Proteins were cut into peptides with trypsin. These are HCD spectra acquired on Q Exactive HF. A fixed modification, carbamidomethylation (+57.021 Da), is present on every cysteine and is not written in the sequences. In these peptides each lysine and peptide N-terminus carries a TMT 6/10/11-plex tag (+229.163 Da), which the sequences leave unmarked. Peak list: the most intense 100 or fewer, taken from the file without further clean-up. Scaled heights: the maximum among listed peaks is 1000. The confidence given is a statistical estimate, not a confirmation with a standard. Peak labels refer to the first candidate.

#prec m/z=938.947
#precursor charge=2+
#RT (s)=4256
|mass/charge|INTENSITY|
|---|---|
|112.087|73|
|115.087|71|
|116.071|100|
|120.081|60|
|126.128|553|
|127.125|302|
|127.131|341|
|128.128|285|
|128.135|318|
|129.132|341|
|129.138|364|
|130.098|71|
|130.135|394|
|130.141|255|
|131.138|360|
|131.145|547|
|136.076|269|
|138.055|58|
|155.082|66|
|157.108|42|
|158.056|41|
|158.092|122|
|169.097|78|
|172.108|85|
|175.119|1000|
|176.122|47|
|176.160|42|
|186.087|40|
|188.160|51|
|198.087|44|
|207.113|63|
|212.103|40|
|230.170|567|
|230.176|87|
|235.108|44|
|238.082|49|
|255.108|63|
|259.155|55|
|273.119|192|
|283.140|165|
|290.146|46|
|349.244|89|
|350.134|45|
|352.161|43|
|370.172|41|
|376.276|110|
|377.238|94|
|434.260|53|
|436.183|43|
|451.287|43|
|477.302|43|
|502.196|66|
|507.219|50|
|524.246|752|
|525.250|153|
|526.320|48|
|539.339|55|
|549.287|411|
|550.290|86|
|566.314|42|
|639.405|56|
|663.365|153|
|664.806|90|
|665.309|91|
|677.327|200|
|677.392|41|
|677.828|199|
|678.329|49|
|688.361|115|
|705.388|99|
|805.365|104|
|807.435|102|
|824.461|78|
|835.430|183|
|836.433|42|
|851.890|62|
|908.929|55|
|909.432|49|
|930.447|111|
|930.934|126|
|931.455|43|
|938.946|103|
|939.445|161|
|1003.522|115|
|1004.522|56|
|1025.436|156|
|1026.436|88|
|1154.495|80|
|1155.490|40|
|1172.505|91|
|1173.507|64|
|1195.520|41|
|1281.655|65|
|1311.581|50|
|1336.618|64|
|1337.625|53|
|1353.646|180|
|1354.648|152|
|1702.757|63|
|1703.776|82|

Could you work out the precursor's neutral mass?
With 1.00728 as the proton mass, (m/z − 1.00728) × 2 = 1875.879 Da.

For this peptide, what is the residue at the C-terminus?
R = arginine.

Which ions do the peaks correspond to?
175.119 y1
290.146 y2
524.246 y4
1025.436 y9
1172.505 y10
664.806 y11++
377.238 b1
434.260 b2
549.287 b3
705.388 b4
1353.646 b10
677.327 b10++
851.890 b13++
157.108 y1-H2O
158.092 y1-NH3
273.119 y2-NH3
436.183 y3-NH3
507.219 y4-NH3
1154.495 y10-H2O
1311.581 y11-NH3
688.361 b4-NH3
835.430 b5-NH3
1003.522 b7-NH3
1336.618 b10-NH3
349.244 a1
677.392 a4
938.946 p++
169.097 int PA
207.113 int AY-CO
235.108 int AY
350.134 int DAY
502.196 int PAMSD
112.087 imm. R-NH3
120.081 imm. F
136.076 imm. Y
230.170 intact tag
126.128 reporter
127.125 reporter
127.131 reporter
128.128 reporter
128.135 reporter
129.132 reporter
129.138 reporter
130.135 reporter
130.141 reporter
131.138 reporter
131.145 reporter
176.122 y1 iso1
525.250 y4 iso1
550.290 b3 iso1
665.309 y11++ iso1
677.828 b10++ iso1
678.329 b10++ iso2
836.433 b5-NH3 iso1
939.445 p++ iso1
1004.522 b7-NH3 iso1
1026.436 y9 iso1
1155.490 y10-H2O iso1
1173.507 y10 iso1
1337.625 b10-NH3 iso1
1354.648 b10 iso1

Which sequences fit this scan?
  FGDRFPAMSDAYDR (99%)

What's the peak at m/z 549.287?
m/z 549.287 is labelled b3, which refers to the first 3 residues (FGD), charge 1+.

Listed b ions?
b1, b2, b3, b4, b10 and b13.

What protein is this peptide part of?
Purine nucleoside phosphorylase (PNP, P00491), residues 155 to 168.